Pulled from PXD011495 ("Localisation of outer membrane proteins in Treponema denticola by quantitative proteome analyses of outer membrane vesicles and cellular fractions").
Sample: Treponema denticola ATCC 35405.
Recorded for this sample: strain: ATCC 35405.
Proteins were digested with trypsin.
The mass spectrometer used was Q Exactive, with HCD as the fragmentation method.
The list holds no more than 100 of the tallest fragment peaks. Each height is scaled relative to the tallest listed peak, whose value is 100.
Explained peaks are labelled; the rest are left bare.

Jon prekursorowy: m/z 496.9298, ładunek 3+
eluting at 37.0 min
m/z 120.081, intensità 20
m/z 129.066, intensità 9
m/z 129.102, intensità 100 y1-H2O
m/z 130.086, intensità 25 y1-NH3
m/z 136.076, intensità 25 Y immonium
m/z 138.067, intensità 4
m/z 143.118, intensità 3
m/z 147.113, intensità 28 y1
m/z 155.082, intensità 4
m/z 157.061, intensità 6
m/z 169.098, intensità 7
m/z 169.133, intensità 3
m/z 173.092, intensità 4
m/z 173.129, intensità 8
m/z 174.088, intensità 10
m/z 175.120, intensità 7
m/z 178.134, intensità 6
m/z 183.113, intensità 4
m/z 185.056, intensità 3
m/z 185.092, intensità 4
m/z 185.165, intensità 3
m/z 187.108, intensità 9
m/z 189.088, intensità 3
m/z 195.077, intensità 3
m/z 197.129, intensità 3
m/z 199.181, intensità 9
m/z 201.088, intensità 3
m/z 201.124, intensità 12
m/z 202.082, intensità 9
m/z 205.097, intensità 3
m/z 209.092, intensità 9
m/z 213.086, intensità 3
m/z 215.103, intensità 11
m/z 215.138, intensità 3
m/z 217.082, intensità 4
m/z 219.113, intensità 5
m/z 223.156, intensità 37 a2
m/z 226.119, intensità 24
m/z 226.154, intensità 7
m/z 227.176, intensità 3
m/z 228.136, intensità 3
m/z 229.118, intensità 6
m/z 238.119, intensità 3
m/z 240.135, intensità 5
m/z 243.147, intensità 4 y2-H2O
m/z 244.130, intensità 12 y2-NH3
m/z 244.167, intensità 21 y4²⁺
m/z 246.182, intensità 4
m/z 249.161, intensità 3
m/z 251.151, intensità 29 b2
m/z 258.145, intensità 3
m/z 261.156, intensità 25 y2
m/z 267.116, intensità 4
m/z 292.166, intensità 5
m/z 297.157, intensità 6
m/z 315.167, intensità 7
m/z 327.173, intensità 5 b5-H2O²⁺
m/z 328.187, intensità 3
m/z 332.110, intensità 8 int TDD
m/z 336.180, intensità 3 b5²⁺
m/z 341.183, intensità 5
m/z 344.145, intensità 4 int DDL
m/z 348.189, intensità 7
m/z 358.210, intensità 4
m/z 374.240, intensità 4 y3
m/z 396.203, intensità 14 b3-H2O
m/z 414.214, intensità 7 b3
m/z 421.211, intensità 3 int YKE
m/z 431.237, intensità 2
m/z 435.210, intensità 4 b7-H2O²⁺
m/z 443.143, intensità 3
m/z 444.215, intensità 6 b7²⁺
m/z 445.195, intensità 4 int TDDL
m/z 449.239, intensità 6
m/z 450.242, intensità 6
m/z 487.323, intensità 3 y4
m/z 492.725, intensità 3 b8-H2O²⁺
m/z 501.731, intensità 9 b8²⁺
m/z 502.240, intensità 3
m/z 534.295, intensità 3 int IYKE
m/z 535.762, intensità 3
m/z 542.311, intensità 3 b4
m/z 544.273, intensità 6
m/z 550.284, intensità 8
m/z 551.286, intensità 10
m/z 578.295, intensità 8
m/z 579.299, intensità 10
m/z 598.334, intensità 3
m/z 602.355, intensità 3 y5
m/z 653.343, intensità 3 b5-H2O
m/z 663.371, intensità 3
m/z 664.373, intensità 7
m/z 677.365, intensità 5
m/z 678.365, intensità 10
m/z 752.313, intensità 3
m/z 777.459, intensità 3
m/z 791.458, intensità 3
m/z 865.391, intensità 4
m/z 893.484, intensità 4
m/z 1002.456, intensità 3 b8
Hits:
1. HIYKETDDLINK - 99%
PTMs: none | Chemical formula: C66H105N17O22 | Mass error: +3.7 ppm | Bond coverage: 9 of 11 | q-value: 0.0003 | From protein: Triosephosphate isomerase (tpiA, Q73NB9) | Location: 99-110 | Order taken from the database: H1-I2, T6-D7